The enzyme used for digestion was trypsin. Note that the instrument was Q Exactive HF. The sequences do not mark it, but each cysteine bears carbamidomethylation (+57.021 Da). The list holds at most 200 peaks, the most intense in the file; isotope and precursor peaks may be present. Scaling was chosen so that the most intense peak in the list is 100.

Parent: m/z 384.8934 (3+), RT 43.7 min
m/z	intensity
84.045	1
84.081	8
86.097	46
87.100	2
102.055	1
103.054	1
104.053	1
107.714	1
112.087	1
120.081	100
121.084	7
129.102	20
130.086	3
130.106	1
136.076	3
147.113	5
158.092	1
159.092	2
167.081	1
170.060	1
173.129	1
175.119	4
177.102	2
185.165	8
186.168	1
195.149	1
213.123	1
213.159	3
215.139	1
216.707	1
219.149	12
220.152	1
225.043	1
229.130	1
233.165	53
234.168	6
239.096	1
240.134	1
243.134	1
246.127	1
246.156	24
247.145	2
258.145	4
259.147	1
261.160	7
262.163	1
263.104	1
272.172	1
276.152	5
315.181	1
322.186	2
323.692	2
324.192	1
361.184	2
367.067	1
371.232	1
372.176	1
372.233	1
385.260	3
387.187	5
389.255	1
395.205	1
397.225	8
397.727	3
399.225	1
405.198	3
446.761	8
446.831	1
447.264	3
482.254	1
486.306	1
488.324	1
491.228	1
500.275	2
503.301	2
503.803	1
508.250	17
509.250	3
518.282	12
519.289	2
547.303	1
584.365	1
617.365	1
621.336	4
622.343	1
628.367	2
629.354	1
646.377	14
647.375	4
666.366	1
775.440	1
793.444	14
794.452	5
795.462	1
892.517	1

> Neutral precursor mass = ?
1151.658 Da, where the mass equals 3 times (m/z − 1.00728).

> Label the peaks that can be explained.
* 147.113 = y1 +K
* 276.152 = y2 +E
* 405.198 = y3 +E
* 518.282 = y4 +I
* 646.377 = y5 +K
* 323.692 = y5++
* 793.444 = y6 +F
* 397.225 = y6++
* 892.517 = y7 +V
* 446.761 = y7++
* 503.301 = y8++ +I
* 261.160 = b2 +FI
* 129.102 = y1-H2O
* 130.086 = y1-NH3
* 258.145 = y2-H2O
* 387.187 = y3-H2O
* 500.275 = y4-H2O
* 628.367 = y5-H2O
* 629.354 = y5-NH3
* 315.181 = y5-NH3++
* 775.440 = y6-H2O
* 233.165 = a2
* 185.165 = int(IV-CO)
* 213.159 = int(IV)
* 215.139 = int(IE-CO)
* 219.149 = int(VF-CO)
* 243.134 = int(IE)
* 247.145 = int(VF)
* 372.176 = int(IEE)
* 389.255 = int(FKI)
* 488.324 = int(IVFK)
* 84.045 = immonium E-H2O
* 84.081 = immonium K-NH3
* 86.097 = immonium L/I
* 102.055 = immonium E
* 120.081 = immonium F
* 87.100 = immonium L/I isotope
* 121.084 = immonium F isotope
* 130.106 = y1-H2O isotope
* 186.168 = int(IV-CO) isotope
* 220.152 = int(VF-CO) isotope
* 234.168 = a2 isotope
* 259.147 = y2-H2O isotope
* 262.163 = b2 isotope
* 324.192 = y5++ isotope
* 397.727 = y6++ isotope
* 447.264 = y7++ isotope
* 503.803 = y8++ isotope
* 519.289 = y4 isotope
* 647.375 = y5 isotope
* 794.452 = y6 isotope
* 795.462 = y6 2nd isotope

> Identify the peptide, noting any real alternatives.
FIVFKIEEK
Confidence: 99%

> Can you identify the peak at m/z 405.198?
The identity of the m/z 405.198 peak is y3: the last 3 residues (EEK), charge 1+.